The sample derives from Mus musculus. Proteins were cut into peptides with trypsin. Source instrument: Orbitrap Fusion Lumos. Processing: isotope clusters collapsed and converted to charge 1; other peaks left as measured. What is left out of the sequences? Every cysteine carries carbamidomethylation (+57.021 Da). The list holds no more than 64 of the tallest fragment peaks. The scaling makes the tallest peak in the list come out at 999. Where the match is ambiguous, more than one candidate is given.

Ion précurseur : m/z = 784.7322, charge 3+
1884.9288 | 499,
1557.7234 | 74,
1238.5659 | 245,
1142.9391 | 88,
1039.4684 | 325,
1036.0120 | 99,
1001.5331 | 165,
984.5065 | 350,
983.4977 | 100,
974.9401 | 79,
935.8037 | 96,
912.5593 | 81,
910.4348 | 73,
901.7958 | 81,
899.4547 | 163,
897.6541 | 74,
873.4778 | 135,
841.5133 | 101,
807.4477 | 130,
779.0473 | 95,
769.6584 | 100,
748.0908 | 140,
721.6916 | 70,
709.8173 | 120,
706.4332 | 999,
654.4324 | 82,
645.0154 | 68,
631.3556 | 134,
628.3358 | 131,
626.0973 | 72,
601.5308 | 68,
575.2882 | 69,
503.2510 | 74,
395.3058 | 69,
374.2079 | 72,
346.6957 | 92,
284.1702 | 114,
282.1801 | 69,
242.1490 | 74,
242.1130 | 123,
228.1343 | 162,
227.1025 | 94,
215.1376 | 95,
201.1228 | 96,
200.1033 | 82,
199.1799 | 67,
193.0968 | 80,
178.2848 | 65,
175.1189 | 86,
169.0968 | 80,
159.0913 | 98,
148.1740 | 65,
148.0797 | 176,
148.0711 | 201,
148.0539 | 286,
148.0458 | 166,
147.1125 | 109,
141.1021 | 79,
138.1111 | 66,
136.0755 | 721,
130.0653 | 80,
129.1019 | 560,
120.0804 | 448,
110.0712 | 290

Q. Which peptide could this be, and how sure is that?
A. APLWSPEEEAQLQELYLAHK (very high, 99%)

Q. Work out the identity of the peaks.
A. 110.0712 imm H | 129.1019 y1-H2O | 136.0755 imm Y | 141.1021 a2 | 147.1125 y1 | 159.0913 imm W | 169.0968 b2 | 282.1801 b3 | 284.1702 y2 | 631.3556 y5 | 779.0473 precursor-NH3³⁺ | 873.4778 y7 | 899.4547 y15²⁺ | 910.4348 b8 | 984.5065 y8-NH3 | 1001.5331 y8 | 1036.0120 y17²⁺ | 1039.4684 b9 | 1238.5659 b11